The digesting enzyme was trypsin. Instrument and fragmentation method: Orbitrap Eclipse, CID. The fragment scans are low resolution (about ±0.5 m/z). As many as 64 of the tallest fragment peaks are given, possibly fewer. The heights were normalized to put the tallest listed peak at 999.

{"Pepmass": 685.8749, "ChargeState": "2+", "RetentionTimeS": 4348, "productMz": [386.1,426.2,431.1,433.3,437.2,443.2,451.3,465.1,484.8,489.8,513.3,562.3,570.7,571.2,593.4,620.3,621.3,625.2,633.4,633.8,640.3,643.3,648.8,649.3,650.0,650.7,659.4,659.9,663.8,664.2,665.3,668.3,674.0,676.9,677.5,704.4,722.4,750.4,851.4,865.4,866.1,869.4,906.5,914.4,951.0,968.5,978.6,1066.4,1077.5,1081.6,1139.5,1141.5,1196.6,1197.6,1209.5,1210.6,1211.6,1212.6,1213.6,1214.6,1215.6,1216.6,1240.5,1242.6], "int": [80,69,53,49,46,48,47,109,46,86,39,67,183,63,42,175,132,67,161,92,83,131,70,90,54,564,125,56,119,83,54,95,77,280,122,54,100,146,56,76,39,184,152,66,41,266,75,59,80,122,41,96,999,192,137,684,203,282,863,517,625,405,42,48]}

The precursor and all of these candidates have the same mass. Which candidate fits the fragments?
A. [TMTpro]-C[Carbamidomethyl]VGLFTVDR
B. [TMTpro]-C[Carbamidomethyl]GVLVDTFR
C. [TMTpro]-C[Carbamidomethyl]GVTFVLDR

C, i.e. [TMTpro]-C[Carbamidomethyl]GVTFVLDR.

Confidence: high
Matched peaks: a1+ = 437.2, b1+ = 465.1, a3+ = 593.4, b3+ = 621.3, y5+ = 649.3, parent-H2O++ = 676.9, b4-H2O+ = 704.4, b4+ = 722.4, y6+ = 750.4, b5-H2O+ = 851.4, b5+ = 869.4, y8+ = 906.5, b6+ = 968.5, b7+ = 1081.6, b8+ = 1196.6, b8+ M+1 = 1197.6